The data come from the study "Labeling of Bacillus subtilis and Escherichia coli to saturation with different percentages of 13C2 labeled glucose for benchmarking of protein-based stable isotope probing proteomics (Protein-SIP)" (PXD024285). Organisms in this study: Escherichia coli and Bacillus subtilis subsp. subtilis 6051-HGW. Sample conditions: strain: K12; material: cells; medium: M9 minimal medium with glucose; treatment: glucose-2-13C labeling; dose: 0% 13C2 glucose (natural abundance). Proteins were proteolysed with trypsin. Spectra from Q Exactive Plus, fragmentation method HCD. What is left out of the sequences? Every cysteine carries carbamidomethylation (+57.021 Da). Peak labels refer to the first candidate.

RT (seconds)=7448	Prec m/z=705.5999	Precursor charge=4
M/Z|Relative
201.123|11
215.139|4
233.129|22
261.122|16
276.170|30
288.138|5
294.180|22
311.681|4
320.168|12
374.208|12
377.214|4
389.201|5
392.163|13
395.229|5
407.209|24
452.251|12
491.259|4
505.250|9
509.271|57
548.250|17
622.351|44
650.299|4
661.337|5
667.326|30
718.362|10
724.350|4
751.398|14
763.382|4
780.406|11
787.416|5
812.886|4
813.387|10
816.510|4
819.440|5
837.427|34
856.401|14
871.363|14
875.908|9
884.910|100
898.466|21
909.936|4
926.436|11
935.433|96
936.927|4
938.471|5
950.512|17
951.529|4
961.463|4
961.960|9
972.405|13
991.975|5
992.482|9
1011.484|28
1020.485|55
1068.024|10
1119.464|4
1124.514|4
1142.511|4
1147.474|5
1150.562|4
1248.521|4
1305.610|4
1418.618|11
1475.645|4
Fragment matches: 215.139 [LT internal] | 233.129 [PY-CO internal] | 261.122 [PY internal] | 276.170 [b2] | 294.180 [y2] | 311.681 [y6++] | 374.208 [PYI internal] | 377.214 [y3-H2O] | 389.201 [b3-H2O] | 392.163 [MPY internal] | 395.229 [y3] | 407.209 [b3] | 452.251 [y4] | 491.259 [y5-H2O] | 505.250 [MPYI internal] | 509.271 [y5] | 622.351 [y6] | 650.299 [b5-NH3] | 667.326 [b5] | 718.362 [y19+++] | 751.398 [y7] | 763.382 [b6-NH3] | 780.406 [b6] | 812.886 [y13++] | 837.427 [b7] | 856.401 [y14++] | 875.908 [y15-H2O++] | 884.910 [y15++] | 898.466 [y8] | 926.436 [y16-H2O++] | 935.433 [y16++] | 950.512 [b8] | 961.463 [b16++] | 961.960 [b16++ iso1] | 991.975 [y17++] | 992.482 [y17++ iso1] | 1011.484 [y18-H2O++] | 1020.485 [y18++] | 1068.024 [y19-H2O++] | 1124.514 [y10-H2O] | 1305.610 [y11]
Interpretation: FKMPYIGLTGSYRYEDFELGGTFK 99%
PTMs: none | Elemental formula: C133H191N29O37S | Precursor mass error: +1.0 ppm | Share of listed intensity explained: 84% | Backbone bonds with an ion: 17 of 23 | From protein: Protease 7 (ompT, P58603) | Location: 196-219 | Organism: Escherichia coli | Residues the ladder does not order: F1-K2, P4-Y5, Y12-R13, Y14-D16, F23-K24